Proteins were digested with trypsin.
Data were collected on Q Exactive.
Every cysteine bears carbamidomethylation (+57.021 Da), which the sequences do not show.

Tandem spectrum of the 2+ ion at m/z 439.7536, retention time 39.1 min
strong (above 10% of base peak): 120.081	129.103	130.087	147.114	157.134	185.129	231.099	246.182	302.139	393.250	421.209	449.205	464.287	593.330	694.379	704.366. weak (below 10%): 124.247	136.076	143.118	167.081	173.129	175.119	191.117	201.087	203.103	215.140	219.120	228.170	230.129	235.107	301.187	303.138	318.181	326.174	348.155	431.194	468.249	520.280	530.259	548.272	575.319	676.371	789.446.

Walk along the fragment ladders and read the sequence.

Precursor m/z 439.7536 at 2+ works out to 877.493 Da neutral mass.

Beginning at water plus a proton (19.018), read the y ions from the C-terminus:
y1 147.114: +128.096 = K
y2 246.182: +99.068 = V
y3 393.250: +147.068 = F
y4 464.287: +71.037 = A
y5 593.330: +129.043 = E
y6 694.379: +101.049 = T
Gap between the last y ion and the whole peptide (MH+): 184.12 = a gap, perhaps A + L/I

Together the steps give [gap 184.12]TEAFVK, with each open stretch written as its mass.

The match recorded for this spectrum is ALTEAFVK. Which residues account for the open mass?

184.12 = AL (calculated 184.121)
Its calculated mass is 877.491 Da, and the precursor gives 877.493.

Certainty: 0.99
Annotated peaks:
imm(F)	120.081
y1-H2O	129.103
y1-NH3	130.087
y1	147.114
a2	157.134
b2	185.129
EA internal	201.087
TE-CO internal	203.103
LT internal	215.140
y2-H2O	228.170
TE internal	231.099
y2	246.182
AFV internal	318.181
EAF internal	348.155
y3	393.250
TEAF internal	449.205
y4	464.287
b5-H2O	468.249
y5-H2O	575.319
y5	593.330
y6-H2O	676.371
y6	694.379
y7-H2O	789.446